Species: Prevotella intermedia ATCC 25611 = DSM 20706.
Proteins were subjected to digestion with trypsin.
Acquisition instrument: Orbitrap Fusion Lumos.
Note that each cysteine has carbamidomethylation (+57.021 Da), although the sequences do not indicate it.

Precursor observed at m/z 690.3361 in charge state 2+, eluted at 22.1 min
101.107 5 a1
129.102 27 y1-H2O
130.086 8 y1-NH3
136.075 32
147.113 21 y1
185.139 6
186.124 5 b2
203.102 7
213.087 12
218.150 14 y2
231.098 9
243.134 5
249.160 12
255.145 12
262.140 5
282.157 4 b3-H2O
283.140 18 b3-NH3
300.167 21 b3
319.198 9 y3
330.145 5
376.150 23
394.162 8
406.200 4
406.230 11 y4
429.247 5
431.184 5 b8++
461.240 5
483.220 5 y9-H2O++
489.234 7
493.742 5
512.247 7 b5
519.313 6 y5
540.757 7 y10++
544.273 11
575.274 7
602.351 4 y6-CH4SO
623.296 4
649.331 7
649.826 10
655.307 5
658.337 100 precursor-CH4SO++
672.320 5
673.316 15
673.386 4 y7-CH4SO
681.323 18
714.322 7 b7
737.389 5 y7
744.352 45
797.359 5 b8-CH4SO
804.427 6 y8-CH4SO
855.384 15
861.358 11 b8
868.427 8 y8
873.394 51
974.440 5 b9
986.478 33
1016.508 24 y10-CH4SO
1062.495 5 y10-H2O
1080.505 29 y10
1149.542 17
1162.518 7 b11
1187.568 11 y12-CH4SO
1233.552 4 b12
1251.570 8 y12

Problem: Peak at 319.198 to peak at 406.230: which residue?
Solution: For a gap of 87.032, the match is serine (S), with residue mass 87.032.

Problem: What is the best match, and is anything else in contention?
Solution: {"KGNPDMAM[+15.9949]LSTAK": 0.95}

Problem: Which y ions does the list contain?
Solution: y1, y2, y3, y4, y5, y7, y8, y10 and y12.

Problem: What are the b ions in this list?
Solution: b2, b3, b5, b7, b8, b9, b11 and b12.